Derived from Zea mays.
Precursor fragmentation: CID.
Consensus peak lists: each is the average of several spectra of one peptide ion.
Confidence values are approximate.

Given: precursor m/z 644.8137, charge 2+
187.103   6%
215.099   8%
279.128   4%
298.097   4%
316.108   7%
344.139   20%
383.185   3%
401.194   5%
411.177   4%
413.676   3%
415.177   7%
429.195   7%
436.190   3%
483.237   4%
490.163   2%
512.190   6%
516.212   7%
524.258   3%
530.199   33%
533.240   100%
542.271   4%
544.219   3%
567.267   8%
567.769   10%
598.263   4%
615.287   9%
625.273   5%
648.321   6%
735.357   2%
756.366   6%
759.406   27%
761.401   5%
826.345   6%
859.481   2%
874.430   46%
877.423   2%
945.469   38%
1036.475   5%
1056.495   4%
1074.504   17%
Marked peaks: 436.190 y3 +TC(cam)R; 533.240 y4 +P; 759.406 y6 +II; 874.430 y7 +D; 945.469 y8 +A; 1074.504 y9 +E; 215.099 b2 +DV; 344.139 b3 +E; 415.177 b4 +A; 530.199 b5 +D; 756.366 b7 +II; 516.212 y4-NH3; 1056.495 y9-H2O; 512.190 b5-H2O; 625.273 b6-H2O; 187.103 a2; 298.097 int(EAD-H2O); 316.108 int(EAD); 429.195 int(EADI)
What it could be:
#1 DVEADIIPTC(cam)R - near certain, 99%
Modifications: carbamidomethylation on C10 | Theoretical neutral mass: 1287.6129 Da | Explained intensity: 79% | Backbone bonds with an ion: 6 of 10